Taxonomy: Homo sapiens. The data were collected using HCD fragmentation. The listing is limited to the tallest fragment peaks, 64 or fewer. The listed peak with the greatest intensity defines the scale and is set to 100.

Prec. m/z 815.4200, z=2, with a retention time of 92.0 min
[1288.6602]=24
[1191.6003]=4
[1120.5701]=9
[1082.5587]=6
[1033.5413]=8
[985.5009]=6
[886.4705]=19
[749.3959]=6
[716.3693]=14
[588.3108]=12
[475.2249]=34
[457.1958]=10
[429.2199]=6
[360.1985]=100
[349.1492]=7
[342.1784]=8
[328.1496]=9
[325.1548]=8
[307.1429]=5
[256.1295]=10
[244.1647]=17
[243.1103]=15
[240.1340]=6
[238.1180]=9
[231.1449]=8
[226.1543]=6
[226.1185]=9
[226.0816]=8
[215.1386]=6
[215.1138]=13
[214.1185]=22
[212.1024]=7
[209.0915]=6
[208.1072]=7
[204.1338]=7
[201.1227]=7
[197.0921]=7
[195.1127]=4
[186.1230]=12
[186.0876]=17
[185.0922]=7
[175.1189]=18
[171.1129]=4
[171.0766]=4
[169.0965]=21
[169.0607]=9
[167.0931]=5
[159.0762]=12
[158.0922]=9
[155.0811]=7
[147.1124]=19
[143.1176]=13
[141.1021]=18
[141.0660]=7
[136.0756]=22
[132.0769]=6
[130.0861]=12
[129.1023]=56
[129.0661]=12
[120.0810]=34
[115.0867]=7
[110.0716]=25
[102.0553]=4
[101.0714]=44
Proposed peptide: VNQPASFAVQLN(+0.98)GARG
Reliability: 99%
Backbone bonds with an ion: 10 of 15
From protein: Filamin-C (FLNC, Q14315)
Protein positions: 2423-2438
Explained peaks: imm(Q) = 101.0714, imm(F) = 120.0810, a2 = 186.1230, b2-NH3 = 197.0921, b2 = 214.1185, y2-NH3 = 215.1138, PAS-H2O internal = 238.1180, PAS internal = 256.1295, b3-NH3 = 325.1548, b3 = 342.1784, y4 = 360.1985, y5 = 475.2249, y6 = 588.3108, y7 = 716.3693, y9 = 886.4705, y10 = 1033.5413, y11 = 1120.5701, y12 = 1191.6003, y13 = 1288.6602